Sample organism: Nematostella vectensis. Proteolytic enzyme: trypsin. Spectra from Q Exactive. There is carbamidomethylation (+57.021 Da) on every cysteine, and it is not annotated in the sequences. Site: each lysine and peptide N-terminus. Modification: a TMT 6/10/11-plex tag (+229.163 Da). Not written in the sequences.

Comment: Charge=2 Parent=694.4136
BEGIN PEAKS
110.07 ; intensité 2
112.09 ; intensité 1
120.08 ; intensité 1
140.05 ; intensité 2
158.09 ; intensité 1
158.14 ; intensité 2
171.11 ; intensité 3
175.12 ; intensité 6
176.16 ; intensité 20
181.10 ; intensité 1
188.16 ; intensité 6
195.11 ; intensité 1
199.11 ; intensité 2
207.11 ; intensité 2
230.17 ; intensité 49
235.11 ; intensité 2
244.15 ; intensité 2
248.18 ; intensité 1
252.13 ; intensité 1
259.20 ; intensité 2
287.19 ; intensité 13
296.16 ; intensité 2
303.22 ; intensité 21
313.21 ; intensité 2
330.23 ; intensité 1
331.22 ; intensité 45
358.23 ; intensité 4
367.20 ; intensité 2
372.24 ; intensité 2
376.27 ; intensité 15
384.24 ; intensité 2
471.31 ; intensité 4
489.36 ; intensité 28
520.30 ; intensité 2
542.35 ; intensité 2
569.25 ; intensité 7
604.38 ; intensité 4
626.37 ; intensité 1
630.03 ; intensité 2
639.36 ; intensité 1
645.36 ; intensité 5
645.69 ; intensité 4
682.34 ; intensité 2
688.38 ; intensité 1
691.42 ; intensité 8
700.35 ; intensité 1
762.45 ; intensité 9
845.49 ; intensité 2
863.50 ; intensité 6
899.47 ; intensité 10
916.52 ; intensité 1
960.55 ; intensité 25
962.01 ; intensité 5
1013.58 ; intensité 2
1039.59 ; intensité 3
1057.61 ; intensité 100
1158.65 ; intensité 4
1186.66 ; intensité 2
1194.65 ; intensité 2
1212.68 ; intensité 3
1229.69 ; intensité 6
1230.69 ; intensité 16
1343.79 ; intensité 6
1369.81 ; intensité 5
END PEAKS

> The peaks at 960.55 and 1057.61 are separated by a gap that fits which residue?
The separation is 97.06, consistent with proline (P) at residue mass 97.05.

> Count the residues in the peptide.
It has 9 residues.

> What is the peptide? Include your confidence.
1. TPPTASDLK | very strong

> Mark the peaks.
{"int PT-CO": 171.11, "int PT-H2O": 181.10, "int PP": 195.11, "int PT": 199.11, "tag ion": 230.17, "int PPT": 296.16, "a1": 303.22, "b1": 331.22, "int PPTA": 367.20, "y1": 376.27, "y2": 489.36, "y8-H2O 2+": 520.30, "int PPTASD": 569.25, "y3": 604.38, "b4": 626.37, "y4": 691.42, "y5": 762.45, "y6-H2O": 845.49, "y6": 863.50, "b7": 899.47, "y7": 960.55, "y8-H2O": 1039.59, "y8": 1057.61}

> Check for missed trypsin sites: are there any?
Missed cleavages: none.

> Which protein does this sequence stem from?
VWFA domain-containing protein (NEMVEDRAFT_v1g207953, A7S7E3), residues 7628 to 7636.